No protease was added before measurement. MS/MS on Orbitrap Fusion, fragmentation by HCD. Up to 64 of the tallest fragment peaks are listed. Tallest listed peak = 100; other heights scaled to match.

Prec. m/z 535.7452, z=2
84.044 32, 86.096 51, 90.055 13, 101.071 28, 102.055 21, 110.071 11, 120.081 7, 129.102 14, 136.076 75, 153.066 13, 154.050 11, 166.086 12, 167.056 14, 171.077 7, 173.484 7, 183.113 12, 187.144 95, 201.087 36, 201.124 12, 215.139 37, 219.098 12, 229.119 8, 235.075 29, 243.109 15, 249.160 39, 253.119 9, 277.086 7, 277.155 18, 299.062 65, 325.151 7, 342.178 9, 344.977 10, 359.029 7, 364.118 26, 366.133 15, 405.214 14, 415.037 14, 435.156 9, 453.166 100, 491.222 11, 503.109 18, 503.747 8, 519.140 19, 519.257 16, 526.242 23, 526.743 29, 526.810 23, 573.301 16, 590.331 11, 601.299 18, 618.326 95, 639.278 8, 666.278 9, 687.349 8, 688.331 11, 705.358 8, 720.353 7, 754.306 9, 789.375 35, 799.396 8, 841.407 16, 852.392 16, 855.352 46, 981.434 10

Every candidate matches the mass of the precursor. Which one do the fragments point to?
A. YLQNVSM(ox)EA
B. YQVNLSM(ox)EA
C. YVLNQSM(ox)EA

Choose A, YLQNVSM(ox)EA.

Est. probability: 0.99
Fragment assignments: Imm-E-H2O = 84.044 | Imm-L/I = 86.096 | y1 = 90.055 | Imm-Q = 101.071 | Imm-E = 102.055 | Imm-Y = 136.076 | y2-H2O = 201.087 | y2 = 219.098 | internal-SM(ox) = 235.075 | internal-QN = 243.109 | a2 = 249.160 | internal-M(ox)E = 277.086 | b2 = 277.155 | internal-QNV = 342.178 | internal-SM(ox)E = 364.118 | y3 = 366.133 | b3 = 405.214 | y4-H2O = 435.156 | y4 = 453.166 | precursor-CH4SO^2 = 503.747 | b4 = 519.257 | precursor-H2O^2 = 526.743 | a5 = 590.331 | b5-NH3 = 601.299 | b5 = 618.326 | y6 = 666.278 | b6-H2O = 687.349 | b6-NH3 = 688.331 | b6 = 705.358 | b7 = 852.392 | b8 = 981.434